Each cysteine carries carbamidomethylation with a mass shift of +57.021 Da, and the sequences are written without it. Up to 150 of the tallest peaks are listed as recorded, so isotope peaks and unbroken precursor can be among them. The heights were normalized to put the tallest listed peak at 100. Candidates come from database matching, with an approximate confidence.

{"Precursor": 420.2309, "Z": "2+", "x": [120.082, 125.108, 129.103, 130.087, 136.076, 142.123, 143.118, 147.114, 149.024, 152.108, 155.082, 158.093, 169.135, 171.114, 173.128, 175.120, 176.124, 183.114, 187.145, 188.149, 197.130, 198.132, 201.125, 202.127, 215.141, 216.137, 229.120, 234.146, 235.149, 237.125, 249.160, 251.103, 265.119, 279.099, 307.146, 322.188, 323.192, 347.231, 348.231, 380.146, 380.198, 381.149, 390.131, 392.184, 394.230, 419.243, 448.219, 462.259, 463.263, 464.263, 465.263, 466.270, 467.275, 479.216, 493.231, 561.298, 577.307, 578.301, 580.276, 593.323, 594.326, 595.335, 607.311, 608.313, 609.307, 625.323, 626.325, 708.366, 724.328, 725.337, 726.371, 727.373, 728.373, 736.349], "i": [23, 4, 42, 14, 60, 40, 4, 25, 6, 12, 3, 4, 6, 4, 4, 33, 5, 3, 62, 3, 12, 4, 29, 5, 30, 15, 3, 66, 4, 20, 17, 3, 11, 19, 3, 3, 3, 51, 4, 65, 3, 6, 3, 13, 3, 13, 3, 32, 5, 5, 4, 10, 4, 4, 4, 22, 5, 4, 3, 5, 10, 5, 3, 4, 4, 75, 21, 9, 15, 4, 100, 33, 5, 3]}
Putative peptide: ITYDLSK (prob. 0.99)
Modified residues: none
Calculated mass: 838.4436 Da
Error: +4.3 ppm
Precursor neutral mass: 838.447 Da
Peaks accounted for:
* 129.103 = y1-H2O
* 130.087 = y1-NH3
* 136.076 = immonium Y
* 147.114 = y1
* 173.128 = internal LS-CO
* 183.114 = internal LS-H2O
* 187.145 = a2
* 188.149 = a2 M+1
* 197.130 = b2-H2O
* 198.132 = b2-H2O M+1
* 201.125 = internal LS
* 202.127 = internal LS M+1
* 215.141 = b2
* 216.137 = y2-H2O
* 229.120 = internal DL
* 234.146 = y2
* 235.149 = y2 M+1
* 237.125 = internal TY-CO
* 251.103 = internal YD-CO
* 265.119 = internal TY
* 279.099 = internal YD
* 347.231 = y3
* 348.231 = y3 M+1
* 380.146 = internal TYD
* 381.149 = internal TYD M+1
* 392.184 = internal YDL
* 462.259 = y4
* 463.263 = y4 M+1
* 479.216 = internal YDLS
* 493.231 = b4
* 607.311 = y5-H2O
* 625.323 = y5
* 626.325 = y5 M+1
* 708.366 = y6-H2O
* 726.371 = y6
* 727.373 = y6 M+1
* 728.373 = y6 M+2

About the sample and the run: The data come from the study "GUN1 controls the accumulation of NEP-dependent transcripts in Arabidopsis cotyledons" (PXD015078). organism=Arabidopsis thaliana. Recorded for this sample: strain: Col-0; genotype: wild type; material: seedlings (cotyledons); treatment: none (no lincomycin); time: 6 days after sowing; extract: soluble protein fraction. The enzyme used for digestion was trypsin. Instrument: Q Exactive.